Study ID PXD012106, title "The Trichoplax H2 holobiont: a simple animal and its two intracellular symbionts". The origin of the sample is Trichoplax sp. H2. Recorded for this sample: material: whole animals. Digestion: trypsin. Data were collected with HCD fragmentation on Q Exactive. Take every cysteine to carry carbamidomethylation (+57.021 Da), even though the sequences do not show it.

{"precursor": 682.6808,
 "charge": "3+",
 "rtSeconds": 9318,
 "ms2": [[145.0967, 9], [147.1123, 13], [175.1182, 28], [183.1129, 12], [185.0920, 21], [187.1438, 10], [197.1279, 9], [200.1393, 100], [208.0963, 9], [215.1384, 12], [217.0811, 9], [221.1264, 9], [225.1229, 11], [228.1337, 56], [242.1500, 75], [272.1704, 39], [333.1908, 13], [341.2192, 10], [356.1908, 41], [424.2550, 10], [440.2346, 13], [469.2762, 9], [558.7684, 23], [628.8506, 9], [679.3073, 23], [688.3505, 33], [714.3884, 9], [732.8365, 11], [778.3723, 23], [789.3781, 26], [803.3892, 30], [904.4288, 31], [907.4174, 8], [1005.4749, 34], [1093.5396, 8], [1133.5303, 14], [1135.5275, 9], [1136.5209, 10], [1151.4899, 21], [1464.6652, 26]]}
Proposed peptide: LQNLITTEQTTDTFHQR
Est. probability: 0.99
Could also be: none in contention
Modified residues: none | Elemental formula: C87H140N26O31 | Calculated mass: 2045.0178 Da | Precursor error: +1.4 ppm | Explained intensity: 65% | Cleavages seen: 10 of 16 | Protein match: Nitric oxide synthase (TRIADDRAFT_31504, B3S994) | Observed mass: 2045.021 Da | Order not shown by the fragments: L1-Q2, T6-E8, T11-D12, T13-F14, H15-Q16
Peaks accounted for: 175.1182 y1+, 187.1438 internal-IT-CO, 197.1279 internal-IT-H2O, 200.1393 internal-NL-CO, 215.1384 internal-IT, 217.0811 internal-TD, 225.1229 b2-NH3+, 228.1337 internal-NL, 242.1500 b2+, 341.2192 internal-NLI, 356.1908 b3+, 440.2346 y3+, 469.2762 b4+, 688.3505 y5+, 732.8365 y12++, 789.3781 y13++, 904.4288 y7+, 1005.4749 y8+, 1133.5303 y9+, 1464.6652 y12+